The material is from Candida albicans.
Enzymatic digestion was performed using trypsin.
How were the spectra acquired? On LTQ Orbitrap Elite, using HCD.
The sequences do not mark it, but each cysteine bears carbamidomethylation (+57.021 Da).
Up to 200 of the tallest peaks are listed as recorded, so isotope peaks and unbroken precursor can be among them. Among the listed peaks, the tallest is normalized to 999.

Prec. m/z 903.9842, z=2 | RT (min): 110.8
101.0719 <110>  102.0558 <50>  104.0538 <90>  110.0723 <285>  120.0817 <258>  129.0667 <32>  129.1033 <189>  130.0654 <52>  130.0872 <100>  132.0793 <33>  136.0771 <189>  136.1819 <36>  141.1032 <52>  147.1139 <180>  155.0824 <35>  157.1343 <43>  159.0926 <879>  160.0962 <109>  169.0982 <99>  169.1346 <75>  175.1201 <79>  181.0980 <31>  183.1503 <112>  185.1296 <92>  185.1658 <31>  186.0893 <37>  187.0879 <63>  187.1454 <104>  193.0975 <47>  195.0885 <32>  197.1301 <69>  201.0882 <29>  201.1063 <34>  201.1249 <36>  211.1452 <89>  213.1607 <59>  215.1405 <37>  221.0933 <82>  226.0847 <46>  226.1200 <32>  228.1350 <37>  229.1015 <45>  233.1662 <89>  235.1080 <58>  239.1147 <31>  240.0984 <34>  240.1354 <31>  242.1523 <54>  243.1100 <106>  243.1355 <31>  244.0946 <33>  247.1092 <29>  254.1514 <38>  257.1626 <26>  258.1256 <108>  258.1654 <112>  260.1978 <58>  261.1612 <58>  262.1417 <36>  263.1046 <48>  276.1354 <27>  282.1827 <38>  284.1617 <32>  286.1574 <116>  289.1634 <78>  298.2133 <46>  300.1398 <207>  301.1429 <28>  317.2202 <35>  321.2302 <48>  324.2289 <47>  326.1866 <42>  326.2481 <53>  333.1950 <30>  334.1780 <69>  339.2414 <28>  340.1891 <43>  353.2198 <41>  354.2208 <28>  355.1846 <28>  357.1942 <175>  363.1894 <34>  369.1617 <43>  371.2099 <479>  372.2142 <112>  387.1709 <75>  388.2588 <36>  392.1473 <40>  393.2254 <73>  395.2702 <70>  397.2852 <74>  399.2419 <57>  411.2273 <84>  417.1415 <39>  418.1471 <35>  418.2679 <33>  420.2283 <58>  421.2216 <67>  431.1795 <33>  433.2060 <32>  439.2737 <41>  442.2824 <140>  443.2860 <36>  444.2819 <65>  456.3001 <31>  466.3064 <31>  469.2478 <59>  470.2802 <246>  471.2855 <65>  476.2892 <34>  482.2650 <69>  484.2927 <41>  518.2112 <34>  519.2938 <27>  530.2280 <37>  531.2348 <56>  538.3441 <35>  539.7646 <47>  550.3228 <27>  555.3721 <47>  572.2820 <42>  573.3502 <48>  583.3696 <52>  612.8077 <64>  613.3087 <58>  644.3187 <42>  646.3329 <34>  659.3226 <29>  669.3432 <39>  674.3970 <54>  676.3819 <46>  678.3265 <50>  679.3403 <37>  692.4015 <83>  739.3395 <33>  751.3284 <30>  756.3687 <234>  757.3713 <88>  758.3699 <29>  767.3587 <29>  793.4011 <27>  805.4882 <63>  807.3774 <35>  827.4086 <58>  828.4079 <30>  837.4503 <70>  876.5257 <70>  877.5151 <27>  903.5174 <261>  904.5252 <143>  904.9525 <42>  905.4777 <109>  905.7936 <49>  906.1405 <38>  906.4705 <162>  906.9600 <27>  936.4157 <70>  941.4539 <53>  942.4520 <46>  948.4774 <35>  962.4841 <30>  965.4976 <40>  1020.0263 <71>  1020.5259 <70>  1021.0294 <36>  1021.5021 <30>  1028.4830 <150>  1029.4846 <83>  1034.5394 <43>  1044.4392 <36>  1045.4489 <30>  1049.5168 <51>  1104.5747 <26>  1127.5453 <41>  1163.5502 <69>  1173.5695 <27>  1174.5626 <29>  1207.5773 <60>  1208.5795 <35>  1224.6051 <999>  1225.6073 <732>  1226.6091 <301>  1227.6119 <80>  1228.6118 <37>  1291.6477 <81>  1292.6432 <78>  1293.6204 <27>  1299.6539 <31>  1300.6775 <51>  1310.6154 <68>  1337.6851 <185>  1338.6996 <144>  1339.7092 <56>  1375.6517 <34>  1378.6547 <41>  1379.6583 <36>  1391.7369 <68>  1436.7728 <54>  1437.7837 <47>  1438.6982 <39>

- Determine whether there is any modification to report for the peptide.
  Nope.

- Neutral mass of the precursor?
  A neutral mass of 1805.954 Da follows from (m/z − 1.00728) × 2.

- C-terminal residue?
  That is arginine (R).

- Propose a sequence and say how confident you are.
  LAWVLPVSNAPSGPENR
Conf.: confident

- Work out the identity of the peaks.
  imm. E (102.0558); a2 (157.1343); imm. W (159.0926); imm. W isotope (160.0962); y1 (175.1201); b2 (185.1296); int(PVS) (284.1617); y2 (289.1634); int(AWV) (357.1942); b3 (371.2099); b3 isotope (372.2142); int(WVL) (399.2419); a4 (442.2824); a4 isotope (443.2860); b4 (470.2802); b4 isotope (471.2855); a5 (555.3721); y5 (572.2820); b5 (583.3696); y12 2+ (612.8077); y12 2+ isotope (613.3087); y6 (659.3226); y13 2+ (669.3432); y7-NH3 (739.3395); y7 (756.3687); y7 isotope (757.3713); y7 2nd isotope (758.3699); y8 (827.4086); y8 isotope (828.4079); y9 (941.4539); y9 isotope (942.4520); y10 (1028.4830); y10 isotope (1029.4846); y11 (1127.5453); y12-NH3 (1207.5773); y12-NH3 isotope (1208.5795); y12 (1224.6051); y12 isotope (1225.6073); y12 2nd isotope (1226.6091); y12 3rd isotope (1227.6119); y13 (1337.6851); y13 isotope (1338.6996); y13 2nd isotope (1339.7092); y14 (1436.7728); y14 isotope (1437.7837)

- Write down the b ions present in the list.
  b2, b3, b4 and b5.

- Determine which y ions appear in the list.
  y1, y2, y5, y6, y7, y8, y9, y10, y11, y12, y13 and y14.